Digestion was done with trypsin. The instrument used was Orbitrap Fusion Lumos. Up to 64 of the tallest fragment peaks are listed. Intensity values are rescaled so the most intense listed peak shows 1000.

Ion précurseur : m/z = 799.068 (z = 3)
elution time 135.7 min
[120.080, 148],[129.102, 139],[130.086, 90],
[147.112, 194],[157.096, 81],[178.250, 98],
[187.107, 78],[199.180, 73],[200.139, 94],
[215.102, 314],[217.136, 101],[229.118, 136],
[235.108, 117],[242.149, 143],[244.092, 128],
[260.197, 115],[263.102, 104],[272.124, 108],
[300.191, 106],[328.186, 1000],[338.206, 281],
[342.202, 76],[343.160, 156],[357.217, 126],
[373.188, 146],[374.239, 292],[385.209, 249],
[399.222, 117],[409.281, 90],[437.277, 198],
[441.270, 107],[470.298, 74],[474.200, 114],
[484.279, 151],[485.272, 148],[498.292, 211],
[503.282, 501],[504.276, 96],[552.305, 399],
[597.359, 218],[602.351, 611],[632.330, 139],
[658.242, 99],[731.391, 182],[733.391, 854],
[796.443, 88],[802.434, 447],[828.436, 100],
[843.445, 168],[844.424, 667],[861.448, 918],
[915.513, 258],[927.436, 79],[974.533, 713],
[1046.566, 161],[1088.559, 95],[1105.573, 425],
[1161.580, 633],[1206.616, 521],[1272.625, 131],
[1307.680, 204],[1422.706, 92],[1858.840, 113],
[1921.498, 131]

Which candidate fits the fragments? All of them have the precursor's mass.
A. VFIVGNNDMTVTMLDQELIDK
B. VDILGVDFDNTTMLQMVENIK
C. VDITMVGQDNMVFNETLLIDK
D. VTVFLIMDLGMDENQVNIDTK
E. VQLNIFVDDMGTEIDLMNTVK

Chosen: B (VDILGVDFDNTTMLQMVENIK). b and y ions with a match: 1 for A, 15 for B, 4 for C, 2 for D and 1 for E.

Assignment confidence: very strong
Labelled peaks: 147.112 -> y1; 260.197 -> y2; 374.239 -> y3; 503.282 -> y4; 602.351 -> y5; 733.391 -> y6; 861.448 -> y7; 974.533 -> y8; 1105.573 -> y9; 1206.616 -> y10; 215.102 -> b2; 328.186 -> b3; 441.270 -> b4; 498.292 -> b5; 597.359 -> b6; 129.102 -> y1-H2O; 130.086 -> y1-NH3; 357.217 -> y3-NH3; 485.272 -> y4-H2O; 843.445 -> y7-H2O; 844.424 -> y7-NH3; 187.107 -> a2; 300.191 -> a3; 470.298 -> a5; 157.096 -> int. GV; 229.118 -> int. DI; 235.108 -> int. DF-CO; 242.149 -> int. LQ; 244.092 -> int. EN; 263.102 -> int. DF; 272.124 -> int. GVD; 342.202 -> int. DIL; 343.160 -> int. VEN; 373.188 -> int. MLQ; 385.209 -> int. LGVD; 399.222 -> int. DILG; 474.200 -> int. MVEN; 120.080 -> F immonium